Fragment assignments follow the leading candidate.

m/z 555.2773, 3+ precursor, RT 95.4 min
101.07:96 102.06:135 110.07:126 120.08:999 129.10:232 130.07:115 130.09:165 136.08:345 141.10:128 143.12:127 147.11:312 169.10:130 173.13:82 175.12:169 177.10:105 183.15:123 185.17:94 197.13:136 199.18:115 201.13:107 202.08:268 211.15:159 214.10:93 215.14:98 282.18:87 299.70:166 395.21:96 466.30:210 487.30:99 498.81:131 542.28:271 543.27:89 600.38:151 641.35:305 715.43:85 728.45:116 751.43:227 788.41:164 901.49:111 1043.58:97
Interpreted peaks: 175.12 y1 | 395.21 y3 | 542.28 y4 | 641.35 y5 | 788.41 y6 | 901.49 y7 | 202.08 b2 | 120.08 Imm-F | 136.08 Imm-Y
Ranked matches:
#1 SNVIDSM(ox)LFVFGYR - 99%
Mods: oxidation on M7
Precursor error: +1.5 ppm
Cleavages seen: 7 of 13
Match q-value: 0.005
Source protein: Structural maintenance of chromosomes protein 4 (SMC4, Q9NTJ3)
Protein positions: 120-133
Residues the ladder does not order: S1-N2, V3-M7, G12-Y13

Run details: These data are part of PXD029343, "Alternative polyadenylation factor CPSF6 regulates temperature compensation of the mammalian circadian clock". The sample was prepared from Homo sapiens. Experimental condition: strain: U-2 OS; material: cells. The digesting enzyme was trypsin. These are HCD spectra acquired on Q Exactive HF.